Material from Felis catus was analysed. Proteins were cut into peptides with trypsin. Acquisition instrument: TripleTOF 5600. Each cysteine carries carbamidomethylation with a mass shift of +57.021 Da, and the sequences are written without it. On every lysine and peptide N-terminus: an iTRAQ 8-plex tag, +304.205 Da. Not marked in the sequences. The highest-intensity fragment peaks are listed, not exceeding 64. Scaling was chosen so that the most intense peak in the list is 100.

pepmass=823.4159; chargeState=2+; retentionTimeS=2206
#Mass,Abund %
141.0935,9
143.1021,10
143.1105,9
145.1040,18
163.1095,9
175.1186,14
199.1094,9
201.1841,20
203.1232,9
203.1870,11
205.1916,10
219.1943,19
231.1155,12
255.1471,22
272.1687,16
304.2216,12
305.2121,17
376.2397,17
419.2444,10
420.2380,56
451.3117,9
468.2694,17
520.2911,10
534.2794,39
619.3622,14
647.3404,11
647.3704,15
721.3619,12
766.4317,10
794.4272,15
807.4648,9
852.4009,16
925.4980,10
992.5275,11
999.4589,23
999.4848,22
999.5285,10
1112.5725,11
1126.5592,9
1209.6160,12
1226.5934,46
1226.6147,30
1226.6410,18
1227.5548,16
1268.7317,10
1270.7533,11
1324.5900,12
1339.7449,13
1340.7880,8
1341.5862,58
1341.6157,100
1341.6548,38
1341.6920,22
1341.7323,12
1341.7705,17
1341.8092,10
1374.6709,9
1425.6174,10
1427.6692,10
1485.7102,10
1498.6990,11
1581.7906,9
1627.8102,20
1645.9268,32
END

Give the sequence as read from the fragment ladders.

The precursor at m/z 823.4159 with charge 2+ has a neutral mass of 1644.817 Da.

We read the y series from the C-terminus, starting from water plus a proton (19.018):
y1 175.1186: +156.1008 = R
y2 272.1687: +97.0501 = P
y3 419.2444: +147.0757 = F
y4 520.2911: +101.0467 = T
y6 721.3619: +201.0708 = a gap that may be N + S (this step gives no order)
y7 852.4009: +131.0390 = M
y8 999.4589: +147.0580 = F
y10 1226.5934: +227.1345 = a gap that may be A + R, or L/I + N, or Q + V (this step gives no order)
Difference between MH+ and the last y ion: 419.23 = D with the terminal +304.21

b series, read from the N-terminus, beginning at a proton (1.007):
b1 420.2380: +419.2307 = D with the terminal +304.21
b2 534.2794: +114.0414 = N
b3 647.3704: +113.0910 = L/I
b4 794.4272: +147.0568 = F
b(n) 1126.5592: +332.1320 = a stretch that the mass alone does not identify
b(n) 1374.6709: +248.1117 = a gap that may be F + T (this step gives no order)
The gap from the last b ion to the whole peptide (MH+, less water) is 253.14, which corresponds to a gap that may be P + R (this step gives no order)

Combined: DNLFM[201.0708 Da]TFPR. These steps give only the mass of each gap. Any L could be I.

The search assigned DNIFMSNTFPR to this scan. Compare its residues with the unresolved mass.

201.0708: SN, 201.075 by calculation
The peptide's calculated mass is 1644.824 Da.

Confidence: very high, 99%
Explained peaks: {"420.2380": "b1", "1226.5934": "y10", "534.2794": "b2", "999.4589": "y8", "255.1471": "y2-NH3", "305.2121": "whole tag", "272.1687": "y2", "852.4009": "y7", "647.3704": "b3", "794.4272": "b4", "175.1186": "y1", "619.3622": "a3", "721.3619": "y6", "1112.5725": "y9", "419.2444": "y3", "520.2911": "y4", "1126.5592": "b7", "1374.6709": "b9"}